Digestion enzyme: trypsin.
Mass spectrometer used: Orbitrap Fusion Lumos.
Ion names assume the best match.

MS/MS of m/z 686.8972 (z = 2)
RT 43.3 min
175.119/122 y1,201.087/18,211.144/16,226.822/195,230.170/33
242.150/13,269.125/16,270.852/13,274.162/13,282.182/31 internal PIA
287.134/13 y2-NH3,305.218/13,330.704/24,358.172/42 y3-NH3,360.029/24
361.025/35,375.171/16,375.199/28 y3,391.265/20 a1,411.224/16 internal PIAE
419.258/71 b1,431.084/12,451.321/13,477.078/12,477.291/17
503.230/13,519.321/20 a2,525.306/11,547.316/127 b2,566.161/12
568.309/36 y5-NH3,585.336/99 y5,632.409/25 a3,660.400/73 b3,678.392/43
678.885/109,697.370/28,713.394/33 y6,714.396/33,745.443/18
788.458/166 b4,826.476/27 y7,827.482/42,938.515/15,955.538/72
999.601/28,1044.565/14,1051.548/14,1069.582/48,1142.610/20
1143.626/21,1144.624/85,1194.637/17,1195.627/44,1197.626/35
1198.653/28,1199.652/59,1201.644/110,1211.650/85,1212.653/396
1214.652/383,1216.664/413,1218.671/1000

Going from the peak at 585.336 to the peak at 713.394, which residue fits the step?
The residue mass of glutamine (Q) is 128.059, which matches the gap of 128.058.

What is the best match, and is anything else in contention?
[TMTpro]-NQIQPIAER
Probability: 99%

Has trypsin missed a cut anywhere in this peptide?
None.

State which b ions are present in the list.
b1, b2, b3 and b4.

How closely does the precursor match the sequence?
Expected m/z 686.8970; deviation +0.3 ppm.